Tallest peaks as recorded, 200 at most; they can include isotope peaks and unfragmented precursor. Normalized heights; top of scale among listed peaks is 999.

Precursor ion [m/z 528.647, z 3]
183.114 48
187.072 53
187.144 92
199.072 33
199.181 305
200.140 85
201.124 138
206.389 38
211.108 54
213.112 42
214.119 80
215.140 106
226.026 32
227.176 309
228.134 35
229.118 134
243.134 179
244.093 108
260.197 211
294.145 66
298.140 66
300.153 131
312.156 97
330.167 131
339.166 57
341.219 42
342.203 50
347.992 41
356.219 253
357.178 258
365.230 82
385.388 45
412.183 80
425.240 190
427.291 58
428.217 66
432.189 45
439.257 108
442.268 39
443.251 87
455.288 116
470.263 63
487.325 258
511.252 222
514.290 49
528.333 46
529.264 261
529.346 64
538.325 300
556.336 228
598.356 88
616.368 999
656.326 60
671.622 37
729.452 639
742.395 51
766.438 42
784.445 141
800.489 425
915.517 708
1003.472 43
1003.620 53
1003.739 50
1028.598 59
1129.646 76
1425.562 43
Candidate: IIEVTLDALENILK (0.99)
Formula: C72H126N16O23 | Calculated monoisotopic mass: 1582.9182 Da | Explained intensity: 78% | Backbone bonds with an ion: 11 of 13 | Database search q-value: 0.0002 | Species: Saccharomyces cerevisiae | Neutral mass: 1582.919 Da | Stretches of unproven order: L13-K14
Annotated peaks: 260.20 (y2); 187.14 (y3 2+); 487.33 (y4); 616.37 (y5); 729.45 (y6); 365.23 (y6 2+); 800.49 (y7); 915.52 (y8); 1028.60 (y9); 1129.65 (y10); 227.18 (b2); 356.22 (b3); 455.29 (b4); 556.34 (b5); 784.45 (b7); 598.36 (y5-H2O); 538.33 (b5-H2O); 766.44 (b7-H2O); 199.18 (a2); 427.29 (a4); 183.11 (int(VT-H2O)); 187.07 (int(DA)); 200.14 (int(NI-CO)); 201.12 (int(VT)); 211.11 (int(EV-H2O)); 215.14 (int(TL)); 228.13 (int(NI)); 229.12 (int(EV)); 243.13 (int(IE)); 244.09 (int(EN)); 312.16 (int(EVT-H2O)); 330.17 (int(EVT)); 339.17 (int(LEN-H2O)); 341.22 (int(NIL)); 342.20 (int(IEV)); 357.18 (int(LEN)); 428.22 (int(ALEN)); 443.25 (int(IEVT)); 470.26 (int(LENI))

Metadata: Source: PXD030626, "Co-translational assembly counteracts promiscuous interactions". The sample was sourced from Saccharomyces cerevisiae. The study asks whether structural motifs in yeast nucleoporins drive co-translational assembly of nuclear pore subcomplexes. Quantitative mass spectrometry of StrepII-tagged Nsp1 pull-downs compared complex composition between Nup57 wild-type and Nup57 mutant strains (alpha-beta domain deletion and CCS1 chimeras with Nup82). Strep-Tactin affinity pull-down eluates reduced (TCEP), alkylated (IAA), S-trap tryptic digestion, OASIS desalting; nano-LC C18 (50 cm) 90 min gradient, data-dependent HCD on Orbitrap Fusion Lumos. Sample details: material: affinity pull-down eluate. For digestion, trypsin was used. Acquired on Orbitrap Fusion Lumos. The peak lists were processed by MaxQuant, which moves fragments of known charge to their 1+ m/z.